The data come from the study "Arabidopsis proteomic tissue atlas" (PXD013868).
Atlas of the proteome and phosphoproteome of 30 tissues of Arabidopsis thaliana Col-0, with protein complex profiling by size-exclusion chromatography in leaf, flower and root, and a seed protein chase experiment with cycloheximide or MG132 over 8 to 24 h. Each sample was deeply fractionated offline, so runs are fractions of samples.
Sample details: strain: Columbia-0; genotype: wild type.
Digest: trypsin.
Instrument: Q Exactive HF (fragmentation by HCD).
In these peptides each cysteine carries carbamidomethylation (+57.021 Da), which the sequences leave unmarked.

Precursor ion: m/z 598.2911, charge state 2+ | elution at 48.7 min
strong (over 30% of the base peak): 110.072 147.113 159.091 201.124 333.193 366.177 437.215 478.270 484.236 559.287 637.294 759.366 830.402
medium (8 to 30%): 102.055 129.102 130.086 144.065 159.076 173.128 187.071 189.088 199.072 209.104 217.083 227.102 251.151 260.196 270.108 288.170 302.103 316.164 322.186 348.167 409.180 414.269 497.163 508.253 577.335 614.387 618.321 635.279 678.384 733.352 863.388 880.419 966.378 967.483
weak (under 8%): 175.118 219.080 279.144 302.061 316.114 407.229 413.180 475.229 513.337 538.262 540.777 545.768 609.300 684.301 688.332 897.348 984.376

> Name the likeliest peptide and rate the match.
DIHAAEPEWK
Match probability: 99%

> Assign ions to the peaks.
102.055,E immonium
110.072,H immonium
129.102,y1-H2O
130.086,y1-NH3
147.113,y1
159.091,W immonium
201.124,a2
209.104,int HA
227.102,int EP
251.151,int IH
316.164,y2-NH3
322.186,int IHA
333.193,y2
348.167,b3-H2O
366.177,b3
409.180,int HAAE
413.180,int PEW
437.215,b4
475.229,y8-H2O++
484.236,y8++
508.253,b5
540.777,y9++
559.287,y4
609.300,a6
637.294,b6
688.332,y5
759.366,y6
830.402,y7
863.388,b8
Further peaks fit a co-eluting peptide: DTAIHEDDSETVAM[+15.9949]IK (3+), giving b2 217.083, y2 260.196, y3 407.229, y4 478.270, b5 538.262, y5 577.335, y6 678.384